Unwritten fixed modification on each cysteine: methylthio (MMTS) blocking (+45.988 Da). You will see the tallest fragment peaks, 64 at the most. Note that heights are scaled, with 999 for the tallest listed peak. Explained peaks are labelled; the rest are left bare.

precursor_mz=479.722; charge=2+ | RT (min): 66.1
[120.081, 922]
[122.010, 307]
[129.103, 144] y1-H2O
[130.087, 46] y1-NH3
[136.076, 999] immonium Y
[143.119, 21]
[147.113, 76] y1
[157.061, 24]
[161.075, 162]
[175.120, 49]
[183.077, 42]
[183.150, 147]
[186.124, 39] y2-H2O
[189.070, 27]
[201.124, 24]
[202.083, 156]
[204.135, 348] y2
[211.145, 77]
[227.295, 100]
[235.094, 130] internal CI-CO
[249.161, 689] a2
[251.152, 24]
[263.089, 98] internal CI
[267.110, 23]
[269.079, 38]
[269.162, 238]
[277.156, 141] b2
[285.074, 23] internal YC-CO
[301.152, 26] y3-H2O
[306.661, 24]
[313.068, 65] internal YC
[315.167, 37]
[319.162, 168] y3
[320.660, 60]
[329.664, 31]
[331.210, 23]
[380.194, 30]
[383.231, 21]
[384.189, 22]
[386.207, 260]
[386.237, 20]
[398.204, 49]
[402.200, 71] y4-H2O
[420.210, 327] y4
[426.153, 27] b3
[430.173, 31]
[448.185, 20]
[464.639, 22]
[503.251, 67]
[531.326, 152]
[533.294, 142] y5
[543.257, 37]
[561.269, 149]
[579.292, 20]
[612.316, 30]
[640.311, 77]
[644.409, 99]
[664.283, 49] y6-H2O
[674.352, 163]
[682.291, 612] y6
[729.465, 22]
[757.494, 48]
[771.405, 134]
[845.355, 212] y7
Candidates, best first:
#1 LYCITDGK, probability 99%
Elemental formula: C41H67N9O13S2 | Explained intensity: 52% | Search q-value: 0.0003 | Order not fixed by the main ion series: none

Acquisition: Species: Arabidopsis thaliana. Sample details: strain: Col-0; material: seedlings, 7-day-old; extract: streptavidin pull-down of biotinylated proteins, on-bead trypsin digest. Proteins were subjected to digestion with trypsin. Spectra were acquired by HCD fragmentation; the instrument was Orbitrap Exploris 480.